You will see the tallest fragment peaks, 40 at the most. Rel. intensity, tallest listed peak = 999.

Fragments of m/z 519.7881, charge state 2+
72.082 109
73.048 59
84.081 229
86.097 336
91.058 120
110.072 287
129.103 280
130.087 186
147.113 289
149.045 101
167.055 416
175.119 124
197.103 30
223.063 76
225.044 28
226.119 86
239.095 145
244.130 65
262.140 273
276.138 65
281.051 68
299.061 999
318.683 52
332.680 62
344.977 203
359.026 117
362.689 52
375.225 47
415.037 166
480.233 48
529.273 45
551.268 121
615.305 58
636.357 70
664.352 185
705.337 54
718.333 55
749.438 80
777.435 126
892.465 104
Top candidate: GRHEALLDK, very high
Modifications: none | Formula: C44H75N15O14 | Monoisotopic mass: 1037.5618 Da | Error: -0.1 ppm | Bond coverage: 5 of 8 | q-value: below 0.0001 | Protein: Dipeptidyl-peptidase (MXAN_3774, Q1D5W7) | Species: Myxococcus xanthus | Precursor neutral mass: 1037.562 Da | Residues the ladder does not order: G1-E4
Marked peaks: immonium K-17 = 84.081 | immonium L/I = 86.097 | immonium H = 110.072 | y1-18 = 129.103 | y1-17 = 130.087 | y1 = 147.113 | b2-17 = 197.103 | y2-18 = 244.130 | y2 = 262.140 | b5^2 = 276.138 | b6^2 = 332.680 | y3 = 375.225 | b4 = 480.233 | b5 = 551.268 | a6 = 636.357 | b6 = 664.352 | a7 = 749.438 | b7 = 777.435 | b8 = 892.465

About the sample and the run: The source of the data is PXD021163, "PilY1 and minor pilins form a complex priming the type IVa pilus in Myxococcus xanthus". Sampled organism(s): Myxococcus xanthus DK 1622. The sample: strain: DK1622 derivative. The protease used was trypsin. Measured on Q Exactive.